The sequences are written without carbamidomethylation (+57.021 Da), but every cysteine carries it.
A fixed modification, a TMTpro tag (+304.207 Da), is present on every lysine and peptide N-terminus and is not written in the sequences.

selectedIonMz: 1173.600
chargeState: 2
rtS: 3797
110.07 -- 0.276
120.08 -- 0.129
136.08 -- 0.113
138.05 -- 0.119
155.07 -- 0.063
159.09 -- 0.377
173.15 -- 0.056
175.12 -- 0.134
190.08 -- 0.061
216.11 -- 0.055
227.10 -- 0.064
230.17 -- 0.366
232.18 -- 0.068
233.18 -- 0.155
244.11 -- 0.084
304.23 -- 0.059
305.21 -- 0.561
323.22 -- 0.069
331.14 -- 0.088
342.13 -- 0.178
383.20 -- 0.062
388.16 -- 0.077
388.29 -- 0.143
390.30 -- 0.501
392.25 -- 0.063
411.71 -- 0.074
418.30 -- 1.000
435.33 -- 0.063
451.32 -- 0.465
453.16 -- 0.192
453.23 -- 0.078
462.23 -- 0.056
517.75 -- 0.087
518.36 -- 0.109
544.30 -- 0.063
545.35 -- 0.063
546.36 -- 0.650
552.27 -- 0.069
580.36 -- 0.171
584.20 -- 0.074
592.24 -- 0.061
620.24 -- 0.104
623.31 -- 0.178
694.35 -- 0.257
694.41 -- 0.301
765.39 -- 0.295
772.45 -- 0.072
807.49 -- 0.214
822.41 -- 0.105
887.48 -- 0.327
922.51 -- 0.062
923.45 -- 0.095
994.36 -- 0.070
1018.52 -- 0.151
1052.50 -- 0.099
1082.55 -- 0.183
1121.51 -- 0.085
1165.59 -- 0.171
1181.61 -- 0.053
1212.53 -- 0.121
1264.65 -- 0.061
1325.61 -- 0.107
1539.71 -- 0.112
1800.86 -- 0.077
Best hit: IQPEDMFVCDINEK
Assignment confidence: secure, 99%
Elemental formula: C90[13C]14H166N20[15N]4O32S2 | Intensity explained: 54% | Organism: Homo sapiens | Neutral mass: 2345.185 Da | Order not fixed by the main ion series: P3-E4
Explained peaks:
- imm F, 120.08
- int(PE), 227.10
- cleaved tag, 305.21
- int(PED), 342.13
- a_1, 390.30
- b_1, 418.30
- y_1, 451.32
- a_2, 518.36
- b_2, 546.36
- y_2, 580.36
- int(PEDMF), 620.24
- y_3, 694.41
- b_4, 772.45
- y_4, 807.49
- b_5, 887.48
- y_5, 922.51
- b_6, 1018.52
- y_6, 1082.55
- b_7, 1165.59
- y_7, 1181.61
- b_8, 1264.65
- b_10, 1539.71
- y_12, 1800.86

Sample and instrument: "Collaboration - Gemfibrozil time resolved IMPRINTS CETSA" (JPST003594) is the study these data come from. The sample was obtained from Homo sapiens. The sample: strain: PC3; fraction: 8. Enzyme: trypsin. For these measurements the instrument was Q Exactive and fragmentation was done by HCD.